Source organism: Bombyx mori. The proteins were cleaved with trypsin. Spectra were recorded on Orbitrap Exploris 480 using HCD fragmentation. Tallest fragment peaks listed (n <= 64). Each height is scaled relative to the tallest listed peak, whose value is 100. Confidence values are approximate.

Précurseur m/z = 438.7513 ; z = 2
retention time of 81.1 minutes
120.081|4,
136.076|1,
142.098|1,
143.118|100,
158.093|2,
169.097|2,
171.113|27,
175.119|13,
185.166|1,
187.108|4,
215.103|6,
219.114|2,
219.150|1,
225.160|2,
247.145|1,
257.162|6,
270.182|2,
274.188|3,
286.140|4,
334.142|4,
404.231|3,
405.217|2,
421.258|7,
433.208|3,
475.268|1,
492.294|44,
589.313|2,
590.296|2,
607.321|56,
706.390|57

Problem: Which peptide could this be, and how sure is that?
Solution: GIVDAFVR [confident]

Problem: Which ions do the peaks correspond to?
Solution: immonium F 120.08 | a2 143.12 | y1-17 158.09 | b2 171.11 | y1 175.12 | internal-VD-28 187.11 | internal-VD 215.10 | internal-AF 219.11 | internal-FV-28 219.15 | internal-FV 247.15 | y2-17 257.16 | b3 270.18 | y2 274.19 | internal-VDA 286.14 | internal-DAF 334.14 | y3-17 404.23 | y3 421.26 | internal-VDAF 433.21 | y4-17 475.27 | y4 492.29 | y5-18 589.31 | y5-17 590.30 | y5 607.32 | y6 706.39

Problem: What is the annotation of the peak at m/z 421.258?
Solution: mz=421.258; ion=y3; description=the last 3 residues (FVR), charge 1+

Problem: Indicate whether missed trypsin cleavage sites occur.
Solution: None were missed.